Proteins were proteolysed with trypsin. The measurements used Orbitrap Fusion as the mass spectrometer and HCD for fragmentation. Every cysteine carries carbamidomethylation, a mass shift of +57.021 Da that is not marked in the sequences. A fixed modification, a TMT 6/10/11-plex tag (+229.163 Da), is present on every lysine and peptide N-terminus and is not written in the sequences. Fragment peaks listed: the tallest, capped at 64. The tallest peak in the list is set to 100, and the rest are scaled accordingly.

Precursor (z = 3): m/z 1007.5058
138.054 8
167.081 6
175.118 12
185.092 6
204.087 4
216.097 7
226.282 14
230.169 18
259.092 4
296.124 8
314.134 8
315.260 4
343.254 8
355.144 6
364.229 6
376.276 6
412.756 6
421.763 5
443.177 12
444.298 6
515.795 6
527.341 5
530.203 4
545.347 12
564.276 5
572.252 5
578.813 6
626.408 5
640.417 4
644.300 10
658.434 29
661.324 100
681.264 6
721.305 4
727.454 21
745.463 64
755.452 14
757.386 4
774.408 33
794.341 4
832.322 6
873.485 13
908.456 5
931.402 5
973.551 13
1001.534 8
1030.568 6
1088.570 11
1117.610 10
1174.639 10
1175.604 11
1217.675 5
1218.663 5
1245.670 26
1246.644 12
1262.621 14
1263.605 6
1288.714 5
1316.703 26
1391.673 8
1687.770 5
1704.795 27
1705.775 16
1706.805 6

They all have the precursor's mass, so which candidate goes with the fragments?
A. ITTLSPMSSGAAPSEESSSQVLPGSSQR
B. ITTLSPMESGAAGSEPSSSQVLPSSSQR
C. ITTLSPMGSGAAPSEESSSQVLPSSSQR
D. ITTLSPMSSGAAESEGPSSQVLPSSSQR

Answer: C (ITTLSPMGSGAAPSEESSSQVLPSSSQR).

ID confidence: firm, 99%
Peaks accounted for:
ion	m/z
y6	661.324
b5	745.463
y7	774.408
b4	658.434
y16	1704.795
b12	1316.703
b11	1245.670
b5-H2O	727.454
intact tag	230.169
y12	1262.621
y8	873.485
b7	973.551
b3	545.347
int PSEE	443.177
y1	175.118
y11	1175.604
y10	1088.570
b9	1117.610
b10	1174.639
y6-NH3	644.300
b1	343.254
y9	1001.534
y13	1391.673
int PSE	314.134
int PSE-H2O	296.124
int SQ	216.097
int SP-H2O	167.081
b2	444.298
b8	1030.568
int SP	185.092
b3-H2O	527.341
a12	1288.714
a11	1217.675
y16-NH3	1687.770
y5	564.276
y7-NH3	757.386
b4-H2O	640.417
a1	315.260
int EE	259.092